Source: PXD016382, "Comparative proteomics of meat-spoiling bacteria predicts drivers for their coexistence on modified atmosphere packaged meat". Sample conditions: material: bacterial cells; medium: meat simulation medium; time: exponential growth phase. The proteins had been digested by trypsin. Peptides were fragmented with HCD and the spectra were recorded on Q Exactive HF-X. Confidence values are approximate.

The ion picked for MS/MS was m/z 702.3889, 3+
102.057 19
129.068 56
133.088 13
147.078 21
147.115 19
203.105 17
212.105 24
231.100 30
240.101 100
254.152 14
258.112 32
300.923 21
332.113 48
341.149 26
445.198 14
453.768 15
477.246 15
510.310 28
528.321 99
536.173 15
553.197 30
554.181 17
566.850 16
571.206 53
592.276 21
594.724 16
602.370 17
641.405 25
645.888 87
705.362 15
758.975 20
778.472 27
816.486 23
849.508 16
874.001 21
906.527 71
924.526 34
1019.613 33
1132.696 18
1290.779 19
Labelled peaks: 147.115 = y(1)+ +K, 528.321 = y(5)+, 641.405 = y(6)+ +L, 778.472 = y(7)+ +H, 849.508 = y(8)+ +A, 906.527 = y(9)+ +G, 453.768 = y(9)++, 1019.613 = y(10)+ +L, 510.310 = y(10)++, 1132.696 = y(11)+ +L, 566.850 = y(11)++, 602.370 = y(12)++ +A, 1290.779 = y(13)+ +S, 645.888 = y(13)++, 758.975 = y(15)++ +LL, 816.486 = y(16)++ +N[Deamidated], 874.001 = y(17)++ +D, 924.526 = y(18)++ +T, 258.112 = b(2)+ +EQ, 240.101 = b(2)-H2O+, 341.149 = b(3)-H2O+, 571.206 = b(5)-H2O+, 102.057 = a(1)+, 129.068 = internal-GA, 332.113 = internal-TDN[Deamidated], 445.198 = internal-TDN[Deamidated]L
Best hit: EQTDN[Deamidated]LLSALLGAHLPGQVK
Confidence: near certain
Explained intensity: 78%
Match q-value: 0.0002
Protein: Homoserine kinase (thrB, A0A9Q3SXY0)
Residues the ladder does not order: E1-Q2, P16-V19